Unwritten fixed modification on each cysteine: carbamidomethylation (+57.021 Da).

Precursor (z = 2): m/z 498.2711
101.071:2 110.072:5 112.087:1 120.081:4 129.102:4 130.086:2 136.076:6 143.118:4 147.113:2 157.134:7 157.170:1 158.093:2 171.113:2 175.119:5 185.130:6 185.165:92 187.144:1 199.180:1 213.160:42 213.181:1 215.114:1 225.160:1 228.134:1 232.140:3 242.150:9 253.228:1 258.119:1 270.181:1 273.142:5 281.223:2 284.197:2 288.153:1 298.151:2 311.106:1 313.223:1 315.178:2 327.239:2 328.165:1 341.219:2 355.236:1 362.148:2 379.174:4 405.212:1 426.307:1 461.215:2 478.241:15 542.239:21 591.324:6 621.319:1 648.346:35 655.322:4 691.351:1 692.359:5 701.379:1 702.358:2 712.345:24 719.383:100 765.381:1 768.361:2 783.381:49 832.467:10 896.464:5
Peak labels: 112.087 imm. R-NH3, 136.076 imm. Y, 143.118 int. GL-CO, 157.134 int. LA-CO, 158.093 y1-NH3, 171.113 int. GL, 175.119 y1, 185.130 int. LA, 185.165 a2, 213.160 b2, 215.114 y2-NH3, 232.140 y2, 242.150 int. LAG, 284.197 b3, 311.106 int. YM[+15.9949], 313.223 a4, 315.178 y3-CH4SO, 328.165 y5^2, 341.219 b4, 355.236 int. LAGL, 362.148 y3-NH3, 379.174 y3, 405.212 int. AGLY, 478.241 y4-CH4SO, 542.239 y4, 591.324 y5-CH4SO, 648.346 y6-CH4SO, 655.322 y5, 712.345 y6, 719.383 y7-CH4SO, 783.381 y7, 832.467 y8-CH4SO, 896.464 y8
Best candidate: VLAGLYM[+15.9949]GR (0.99)
Elemental formula: C44H74N12O12S
Mass error: +0.7 ppm
Intensity explained: 89%
Bond coverage: 8 of 8
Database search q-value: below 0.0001
Precursor neutral mass: 994.528 Da
Order not shown by the fragments: none

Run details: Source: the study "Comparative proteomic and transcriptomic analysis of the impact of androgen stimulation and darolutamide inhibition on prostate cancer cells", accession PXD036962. Sample: Homo sapiens. The sample: strain: VCaP; material: prostate cancer cell line. Peptides were generated by digestion with trypsin. Fragmentation: HCD; instrument: Q Exactive Plus.